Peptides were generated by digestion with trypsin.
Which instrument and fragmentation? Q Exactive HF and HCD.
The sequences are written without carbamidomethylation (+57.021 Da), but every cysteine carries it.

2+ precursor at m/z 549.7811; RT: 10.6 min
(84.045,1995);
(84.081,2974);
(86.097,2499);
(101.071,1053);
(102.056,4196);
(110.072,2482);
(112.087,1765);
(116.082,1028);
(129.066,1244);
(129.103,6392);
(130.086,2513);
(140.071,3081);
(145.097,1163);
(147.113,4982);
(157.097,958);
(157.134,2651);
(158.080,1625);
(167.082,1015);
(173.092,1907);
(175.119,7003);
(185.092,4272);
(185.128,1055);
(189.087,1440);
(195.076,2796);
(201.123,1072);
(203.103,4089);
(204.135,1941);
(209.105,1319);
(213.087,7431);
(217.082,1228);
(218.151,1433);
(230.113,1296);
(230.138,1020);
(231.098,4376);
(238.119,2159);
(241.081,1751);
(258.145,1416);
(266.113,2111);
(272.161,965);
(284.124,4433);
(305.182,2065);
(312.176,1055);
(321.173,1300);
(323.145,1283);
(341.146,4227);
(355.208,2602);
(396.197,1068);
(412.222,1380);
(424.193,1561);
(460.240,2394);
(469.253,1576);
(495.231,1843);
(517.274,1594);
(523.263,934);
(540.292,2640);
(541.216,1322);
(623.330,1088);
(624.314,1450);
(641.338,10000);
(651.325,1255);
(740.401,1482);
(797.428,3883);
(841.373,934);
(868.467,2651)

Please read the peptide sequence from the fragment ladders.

The uncharged mass of the precursor at m/z 549.7811 (2+) is 1097.548 Da.

The y series goes from the C-terminus, and its starting value is water plus a proton (19.018):
y1 147.113: +128.095 = K
y2 218.151: +71.038 = A
y3 355.208: +137.057 = H
y4 469.253: +114.045 = N
y5 540.292: +71.039 = A
y6 641.338: +101.046 = T
y7 740.401: +99.063 = V
y8 797.428: +57.027 = G
y9 868.467: +71.039 = A
Going from the last y ion to the whole peptide (MH+): 230.09 = a gap that could be E + T

These singly charged ions give only part of the sequence: (230.09 Da)AGVTANHAK.

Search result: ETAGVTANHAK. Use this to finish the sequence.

230.09: ET, 230.090 by calculation
Peptide mass: 1097.547 Da (calculated).

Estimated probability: 0.99
Peak annotations:
mz,ion
84.045,E-H2O immonium
84.081,K-NH3 immonium
101.071,int. AG-CO
102.056,a1
110.072,H immonium
129.066,int. AG
129.103,y1-H2O
130.086,y1-NH3
145.097,int. TA-CO
147.113,y1
157.097,int. GV
173.092,int. TA
201.123,y2-NH3
203.103,a2
209.105,int. HA
213.087,b2-H2O
218.151,y2
230.113,int. TAG
231.098,b2
258.145,int. GVT
272.161,int. VTA
284.124,b3-H2O
321.173,y6^2+
323.145,int. ANH
341.146,b4-H2O
355.208,y3
424.193,int. TANH
469.253,y4
523.263,y5-NH3
540.292,y5
623.330,y6-H2O
624.314,y6-NH3
641.338,y6
740.401,y7
797.428,y8
868.467,y9